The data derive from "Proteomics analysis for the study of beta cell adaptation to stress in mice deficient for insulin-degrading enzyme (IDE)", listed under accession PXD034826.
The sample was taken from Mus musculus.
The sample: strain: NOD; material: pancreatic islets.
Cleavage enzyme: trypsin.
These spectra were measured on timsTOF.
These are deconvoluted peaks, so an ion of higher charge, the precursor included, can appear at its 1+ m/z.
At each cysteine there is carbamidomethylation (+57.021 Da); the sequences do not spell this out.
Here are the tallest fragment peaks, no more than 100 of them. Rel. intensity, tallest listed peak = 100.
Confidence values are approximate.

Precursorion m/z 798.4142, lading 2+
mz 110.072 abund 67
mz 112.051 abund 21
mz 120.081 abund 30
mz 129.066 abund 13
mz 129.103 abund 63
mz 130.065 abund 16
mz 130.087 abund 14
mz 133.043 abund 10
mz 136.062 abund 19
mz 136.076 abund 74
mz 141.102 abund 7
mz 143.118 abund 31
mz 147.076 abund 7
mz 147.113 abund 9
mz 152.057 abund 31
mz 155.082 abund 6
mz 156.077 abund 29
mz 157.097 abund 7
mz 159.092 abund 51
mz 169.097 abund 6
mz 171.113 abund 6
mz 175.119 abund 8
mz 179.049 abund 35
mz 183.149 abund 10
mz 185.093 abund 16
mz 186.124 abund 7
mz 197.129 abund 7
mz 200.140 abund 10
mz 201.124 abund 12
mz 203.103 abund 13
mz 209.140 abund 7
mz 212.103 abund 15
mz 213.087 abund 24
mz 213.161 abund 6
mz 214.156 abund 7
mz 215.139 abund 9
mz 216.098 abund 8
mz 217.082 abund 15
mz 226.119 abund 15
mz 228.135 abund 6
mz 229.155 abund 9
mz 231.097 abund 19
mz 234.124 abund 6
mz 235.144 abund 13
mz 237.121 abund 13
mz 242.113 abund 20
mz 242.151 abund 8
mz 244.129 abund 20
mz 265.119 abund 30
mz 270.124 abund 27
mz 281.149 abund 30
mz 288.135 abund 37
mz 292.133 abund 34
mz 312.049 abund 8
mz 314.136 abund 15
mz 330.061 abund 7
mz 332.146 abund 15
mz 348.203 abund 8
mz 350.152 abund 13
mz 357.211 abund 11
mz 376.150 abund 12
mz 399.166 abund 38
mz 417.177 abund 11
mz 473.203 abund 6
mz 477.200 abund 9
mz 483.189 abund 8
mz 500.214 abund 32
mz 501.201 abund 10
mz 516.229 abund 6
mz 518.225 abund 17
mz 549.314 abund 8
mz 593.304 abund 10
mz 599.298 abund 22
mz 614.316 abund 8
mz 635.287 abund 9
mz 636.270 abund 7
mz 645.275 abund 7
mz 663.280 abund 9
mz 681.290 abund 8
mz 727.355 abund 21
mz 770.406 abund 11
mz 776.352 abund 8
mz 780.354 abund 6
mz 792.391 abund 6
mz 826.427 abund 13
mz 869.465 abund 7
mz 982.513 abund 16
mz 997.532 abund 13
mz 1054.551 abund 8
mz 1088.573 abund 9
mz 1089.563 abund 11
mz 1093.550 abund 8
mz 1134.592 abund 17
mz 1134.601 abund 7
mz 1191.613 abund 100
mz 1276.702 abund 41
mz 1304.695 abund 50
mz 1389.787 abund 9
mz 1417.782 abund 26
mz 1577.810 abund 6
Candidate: KDLEQGVVGAHGLLC [0.99]
Mods: only the fixed ones
Monoisotopic mass: 1594.8137 Da
Error: +0.1 ppm
Bonds covered: 10 of 14
Organism: Mus musculus
Assignments:
- imm. H, 110.07
- imm. C(cam), 133.04
- y1, 179.05
- b2-H2O, 226.12
- internal VGA, 228.14
- b2, 244.13
- y2, 292.13
- b3, 357.21
- y5, 599.30
- b5, 614.32
- y7, 727.36
- b7, 770.41
- y8, 826.43
- b8, 869.47
- y10, 982.51
- b10, 997.53
- y11-NH3, 1093.55
- b11, 1134.59
- b12, 1191.61
- a13, 1276.70
- b13, 1304.70
- a14, 1389.79
- b14, 1417.78